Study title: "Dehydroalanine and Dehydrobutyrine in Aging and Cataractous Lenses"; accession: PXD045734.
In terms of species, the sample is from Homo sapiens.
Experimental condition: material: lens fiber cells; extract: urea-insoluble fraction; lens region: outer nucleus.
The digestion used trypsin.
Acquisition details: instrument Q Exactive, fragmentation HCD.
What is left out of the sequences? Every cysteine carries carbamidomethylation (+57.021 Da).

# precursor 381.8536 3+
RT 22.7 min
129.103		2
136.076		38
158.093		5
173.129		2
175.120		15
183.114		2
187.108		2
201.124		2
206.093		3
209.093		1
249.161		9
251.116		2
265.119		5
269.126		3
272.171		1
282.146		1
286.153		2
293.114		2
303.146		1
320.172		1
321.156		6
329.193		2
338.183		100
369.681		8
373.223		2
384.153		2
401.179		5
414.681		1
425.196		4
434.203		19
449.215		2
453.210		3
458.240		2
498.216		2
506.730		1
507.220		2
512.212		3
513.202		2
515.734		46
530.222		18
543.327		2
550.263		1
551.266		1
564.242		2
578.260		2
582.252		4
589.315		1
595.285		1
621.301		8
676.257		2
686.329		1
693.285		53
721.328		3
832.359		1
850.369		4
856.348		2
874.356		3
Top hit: LYEREDYR
Match probability: 99%
Modified residues: none
Theoretical neutral mass: 1142.5356 Da
Cleavages seen: 7 of 7
Taxon: Homo sapiens
Residues the ladder does not order: none
What each peak is:
  136.076 Y immonium
  158.093 y1-17
  175.120 y1
  249.161 a2
  265.119 int YE-28
  286.153 int ER
  293.114 int YE
  320.172 y2-18
  321.156 y2-17
  338.183 y2
  369.681 y5^2
  401.179 int RED
  425.196 y6-18^2
  434.203 y6^2
  449.215 int YER
  453.210 y3
  506.730 y7-18^2
  507.220 y7-17^2
  515.734 y7^2
  530.222 int ERED
  564.242 y4-18
  578.260 int YERE
  582.252 y4
  721.328 y5-17
  850.369 y6-17